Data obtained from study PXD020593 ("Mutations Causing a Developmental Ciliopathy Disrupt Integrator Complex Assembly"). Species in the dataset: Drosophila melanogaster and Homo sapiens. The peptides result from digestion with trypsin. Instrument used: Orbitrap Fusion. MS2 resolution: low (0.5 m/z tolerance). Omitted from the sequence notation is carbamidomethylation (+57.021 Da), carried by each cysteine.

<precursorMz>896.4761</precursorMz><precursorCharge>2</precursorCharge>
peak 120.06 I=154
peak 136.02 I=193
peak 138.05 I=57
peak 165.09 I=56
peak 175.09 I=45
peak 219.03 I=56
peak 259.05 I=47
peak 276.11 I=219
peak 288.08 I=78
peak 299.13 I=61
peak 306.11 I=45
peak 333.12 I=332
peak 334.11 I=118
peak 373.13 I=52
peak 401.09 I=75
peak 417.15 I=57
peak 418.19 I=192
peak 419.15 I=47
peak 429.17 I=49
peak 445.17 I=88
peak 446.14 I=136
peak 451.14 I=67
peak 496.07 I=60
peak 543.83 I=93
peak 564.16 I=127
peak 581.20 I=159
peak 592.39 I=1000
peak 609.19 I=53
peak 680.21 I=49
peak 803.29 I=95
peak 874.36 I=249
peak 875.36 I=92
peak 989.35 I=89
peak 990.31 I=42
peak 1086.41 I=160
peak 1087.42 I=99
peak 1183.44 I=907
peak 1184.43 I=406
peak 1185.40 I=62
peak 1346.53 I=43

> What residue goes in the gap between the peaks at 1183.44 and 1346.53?
Gap of 163.09 observed, consistent with residue mass 163.06 for tyrosine (Y).

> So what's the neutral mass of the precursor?
Neutral mass: 1790.938 Da; formula: (m/z − 1.00728) × 2.

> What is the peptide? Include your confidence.
FQGLYPPDAPTLGFIR (prob. 0.99)

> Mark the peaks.
mz,ion
175.09,y1
288.08,y2
874.36,y8
543.83,y10^2
1183.44,y11
592.39,y11^2
1346.53,y12
276.11,b2
333.12,b3
446.14,b4
609.19,b5
417.15,y3-18
259.05,b2-17
429.17,b4-17
581.20,a5
418.19,a4 or y3-17
803.29,b7 or y7
989.35,y9 or b9
1086.41,b10 or y10
136.02,Imm-Y
875.36,y8 13C
1184.43,y11 13C

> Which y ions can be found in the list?
y1, y2, y8, y10, y11 and y12.

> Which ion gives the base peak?
Ion y11^2 is the peak at m/z 592.39: the last 11 residues (PPDAPTLGFIR), charge 2+.

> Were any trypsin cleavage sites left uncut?
Count: 0.